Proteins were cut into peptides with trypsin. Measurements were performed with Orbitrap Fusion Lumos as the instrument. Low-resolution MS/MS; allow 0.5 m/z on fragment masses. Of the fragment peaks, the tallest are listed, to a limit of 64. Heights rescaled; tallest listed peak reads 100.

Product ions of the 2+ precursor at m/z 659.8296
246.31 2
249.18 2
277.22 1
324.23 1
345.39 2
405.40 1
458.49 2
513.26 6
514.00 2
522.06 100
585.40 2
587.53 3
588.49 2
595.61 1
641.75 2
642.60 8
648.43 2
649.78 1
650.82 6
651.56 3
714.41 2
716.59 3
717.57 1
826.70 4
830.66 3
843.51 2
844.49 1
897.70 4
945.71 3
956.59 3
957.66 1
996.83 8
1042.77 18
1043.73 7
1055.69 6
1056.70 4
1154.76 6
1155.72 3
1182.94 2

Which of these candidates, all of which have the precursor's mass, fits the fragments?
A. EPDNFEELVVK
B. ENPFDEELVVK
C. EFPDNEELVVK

Candidate C. Count of matched b and y ions: 6 for A, 6 for B and 11 for C.

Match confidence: 99%
Interpreted peaks:
246.31  y2
345.39  y3
458.49  y4
587.53  y5
716.59  y6
830.66  y7
945.71  y8
1042.77  y9
522.06  y9^2+
585.40  b5-H2O
714.41  b6-H2O
843.51  b7-H2O
956.59  b8-H2O
1055.69  b9-H2O
1154.76  b10-H2O
717.57  y6 iso1
1043.73  y9 iso1